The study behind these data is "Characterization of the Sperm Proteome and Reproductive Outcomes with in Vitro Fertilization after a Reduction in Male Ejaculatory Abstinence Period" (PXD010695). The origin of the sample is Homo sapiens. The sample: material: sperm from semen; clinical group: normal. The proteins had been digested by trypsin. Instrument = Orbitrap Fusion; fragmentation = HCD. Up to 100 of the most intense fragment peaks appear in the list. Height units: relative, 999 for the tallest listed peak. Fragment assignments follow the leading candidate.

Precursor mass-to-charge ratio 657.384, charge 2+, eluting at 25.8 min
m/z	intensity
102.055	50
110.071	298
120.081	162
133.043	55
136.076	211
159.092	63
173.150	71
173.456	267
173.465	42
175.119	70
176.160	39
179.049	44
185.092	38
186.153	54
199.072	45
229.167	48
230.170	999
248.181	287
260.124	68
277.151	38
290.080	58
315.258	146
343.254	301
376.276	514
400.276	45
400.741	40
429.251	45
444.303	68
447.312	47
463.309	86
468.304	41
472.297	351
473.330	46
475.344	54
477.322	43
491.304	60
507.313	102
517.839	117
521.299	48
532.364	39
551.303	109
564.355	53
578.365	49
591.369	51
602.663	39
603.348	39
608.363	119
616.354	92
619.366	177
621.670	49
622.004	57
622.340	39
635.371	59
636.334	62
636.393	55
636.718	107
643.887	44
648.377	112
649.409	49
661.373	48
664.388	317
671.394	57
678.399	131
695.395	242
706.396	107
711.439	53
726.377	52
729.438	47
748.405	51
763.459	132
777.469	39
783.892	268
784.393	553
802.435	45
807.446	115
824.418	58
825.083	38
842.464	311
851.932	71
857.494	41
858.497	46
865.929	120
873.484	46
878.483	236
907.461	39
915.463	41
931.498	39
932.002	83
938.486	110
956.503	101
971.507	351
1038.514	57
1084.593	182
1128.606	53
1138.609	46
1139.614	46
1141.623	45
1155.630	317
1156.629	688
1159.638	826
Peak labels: 376.276 -> y1 +K[TMT6plex]; 491.304 -> y2 +D; 695.395 -> y4 +GF; 842.464 -> y5 +F; 971.507 -> y6 +E; 343.254 -> b1 +[TMT6plex]-L; 472.297 -> b2 +E; 619.366 -> b3 +F; 938.486 -> b6 +GFD; 315.258 -> a1; 444.303 -> a2; 591.369 -> a3; 648.377 -> p-H2O 2+; 102.055 -> imm. E; 120.081 -> imm. F; 230.170 -> intact tag
Call: [TMT6plex]-LEFGFDK[TMT6plex]
Confidence: 90%
Runners-up: -
Elemental formula: C57[13C]8H98N10[15N]2O16
Theoretical neutral mass: 1312.7433 Da
Explained intensity: 31%
Backbone bonds with an ion: 5 of 6
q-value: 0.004
Species: Homo sapiens